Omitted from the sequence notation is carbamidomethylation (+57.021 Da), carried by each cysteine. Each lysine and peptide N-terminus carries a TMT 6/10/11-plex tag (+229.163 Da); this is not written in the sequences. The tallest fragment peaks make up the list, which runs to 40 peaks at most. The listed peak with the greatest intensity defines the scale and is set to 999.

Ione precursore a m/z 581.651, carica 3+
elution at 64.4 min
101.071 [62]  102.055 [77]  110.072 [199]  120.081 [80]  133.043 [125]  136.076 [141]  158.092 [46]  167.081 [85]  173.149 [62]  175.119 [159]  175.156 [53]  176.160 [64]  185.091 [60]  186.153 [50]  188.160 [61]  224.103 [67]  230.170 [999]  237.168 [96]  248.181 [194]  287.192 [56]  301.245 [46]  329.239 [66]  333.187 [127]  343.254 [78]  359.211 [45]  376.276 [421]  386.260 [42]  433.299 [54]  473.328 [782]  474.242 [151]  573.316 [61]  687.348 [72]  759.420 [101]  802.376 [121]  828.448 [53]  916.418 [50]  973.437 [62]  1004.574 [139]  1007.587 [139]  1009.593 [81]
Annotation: {"376.276": "y1", "473.328": "y2", "237.168": "y2^2", "359.211": "b1", "474.242": "b2", "687.348": "b4", "802.376": "b5", "916.418": "b6", "973.437": "b7", "102.055": "Imm-E", "230.170": "tag ion"}
Call: EDVNDNGPSIPK
Chance of being right: 0.99
Elemental formula: C69[13C]8H125N17[15N]2O26
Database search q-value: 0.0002
Protein match: Desmocollin 2 (DSC2, F6UVP2)
Position in protein: 565-576
Protein's organism: Equus caballus
Measured neutral mass: 1741.931 Da

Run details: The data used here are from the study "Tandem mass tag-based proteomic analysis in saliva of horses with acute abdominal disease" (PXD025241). The sample material stems from Equus caballus. Conditions of this sample: material: saliva; mixed conditions: acute abdominal disease and healthy horses with pooled internal standard. The protease used was trypsin. Instrument for these spectra: Q Exactive Plus.